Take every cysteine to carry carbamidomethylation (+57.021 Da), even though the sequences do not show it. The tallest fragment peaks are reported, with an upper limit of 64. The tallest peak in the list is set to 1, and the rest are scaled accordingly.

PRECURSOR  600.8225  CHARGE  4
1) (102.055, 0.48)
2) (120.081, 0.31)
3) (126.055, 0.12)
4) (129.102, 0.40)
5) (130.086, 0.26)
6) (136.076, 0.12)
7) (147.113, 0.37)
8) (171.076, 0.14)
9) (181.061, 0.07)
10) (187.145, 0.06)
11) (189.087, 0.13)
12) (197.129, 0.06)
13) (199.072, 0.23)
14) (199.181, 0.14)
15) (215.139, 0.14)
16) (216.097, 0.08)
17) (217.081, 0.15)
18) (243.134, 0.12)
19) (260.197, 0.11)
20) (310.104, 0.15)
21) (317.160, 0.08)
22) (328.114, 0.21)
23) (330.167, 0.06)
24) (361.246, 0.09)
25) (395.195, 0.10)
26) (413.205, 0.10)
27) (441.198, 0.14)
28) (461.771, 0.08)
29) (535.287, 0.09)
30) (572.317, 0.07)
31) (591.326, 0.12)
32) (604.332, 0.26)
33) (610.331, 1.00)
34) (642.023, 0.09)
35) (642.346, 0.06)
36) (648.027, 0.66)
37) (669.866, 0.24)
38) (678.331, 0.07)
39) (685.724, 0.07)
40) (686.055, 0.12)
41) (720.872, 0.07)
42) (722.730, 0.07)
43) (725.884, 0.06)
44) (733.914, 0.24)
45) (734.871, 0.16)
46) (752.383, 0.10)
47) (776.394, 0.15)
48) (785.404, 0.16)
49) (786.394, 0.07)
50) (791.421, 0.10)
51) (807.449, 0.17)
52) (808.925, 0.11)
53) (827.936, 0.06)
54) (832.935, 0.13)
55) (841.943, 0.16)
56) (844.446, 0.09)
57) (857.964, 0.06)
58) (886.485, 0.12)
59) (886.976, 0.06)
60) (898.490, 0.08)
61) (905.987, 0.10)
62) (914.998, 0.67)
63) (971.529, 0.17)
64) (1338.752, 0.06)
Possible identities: {"ESELLGGTFKSTLDREYITLK": 0.99}
Chemical formula: C107H174N26O36
Taxon: Saccharomyces cerevisiae
Observed mass: 2399.261 Da
Peak identities: 147.11 y1 | 260.20 y2 | 361.25 y3 | 461.77 y7++ | 669.87 y11++ | 733.91 y12++ | 807.45 y13++ | 857.96 y14++ | 572.32 y14+++ | 886.49 y15++ | 591.33 y15+++ | 915.00 y16++ | 610.33 y16+++ | 971.53 y17++ | 648.03 y17+++ | 685.72 y18+++ | 217.08 b2 | 129.10 y1-H2O | 130.09 y1-NH3 | 905.99 y16-H2O++ | 199.07 b2-H2O | 328.11 b3-H2O | 441.20 b4-H2O | 808.93 b15-H2O++ | 102.06 a1 | 189.09 a2 | 187.15 int TL-CO | 197.13 int TL-H2O | 215.14 int TL | 216.10 int GGT | 243.13 int EL | 330.17 int SEL | 120.08 imm F | 136.08 imm Y | 686.06 y18+++ M+1

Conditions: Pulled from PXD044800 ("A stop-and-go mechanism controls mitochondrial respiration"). Sample: Saccharomyces cerevisiae. Experimental condition: material: mitochondria. The proteins had been digested by trypsin. Instrument for these spectra: Orbitrap Exploris 480.